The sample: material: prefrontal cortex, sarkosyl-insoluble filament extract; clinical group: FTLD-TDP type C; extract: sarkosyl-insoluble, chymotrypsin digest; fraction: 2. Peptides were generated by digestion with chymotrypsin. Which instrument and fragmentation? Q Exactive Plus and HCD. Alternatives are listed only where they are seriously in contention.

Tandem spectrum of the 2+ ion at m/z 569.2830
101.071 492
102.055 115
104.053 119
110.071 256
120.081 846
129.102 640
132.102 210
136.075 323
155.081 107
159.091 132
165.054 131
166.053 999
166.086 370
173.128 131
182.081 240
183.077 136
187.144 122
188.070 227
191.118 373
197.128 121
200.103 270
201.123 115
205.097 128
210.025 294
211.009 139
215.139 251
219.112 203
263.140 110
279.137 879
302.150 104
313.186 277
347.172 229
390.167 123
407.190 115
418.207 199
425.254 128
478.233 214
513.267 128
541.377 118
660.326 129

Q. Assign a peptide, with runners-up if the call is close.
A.
  AFQAEIAQLM[+15.9949] | confident

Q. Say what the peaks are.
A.
166.053 → y1
279.137 → y2
120.081 → imm(F)
101.071 → imm(Q)
191.118 → a2
313.186 → internal IAQ
200.103 → internal QA
215.139 → y2-64
347.172 → b3
478.233 → y4
219.112 → b2
418.207 → b4
390.167 → y3-17
104.053 → imm(M)
102.055 → imm(E)

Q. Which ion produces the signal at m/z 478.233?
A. For m/z 478.233, the assignment is y4: the last 4 residues (AQLM), charge 1+.

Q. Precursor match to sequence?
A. Calculated m/z: 569.2841; error: -1.9 ppm.

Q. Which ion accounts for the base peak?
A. The peak at m/z 166.053 comes from y1, that is, the last residue (M), charge 1+.

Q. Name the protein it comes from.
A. Heat shock protein HSP 90-alpha A2 (HSP90AA2P, Q14568), residues 21 to 30 (shared; other genes: 3).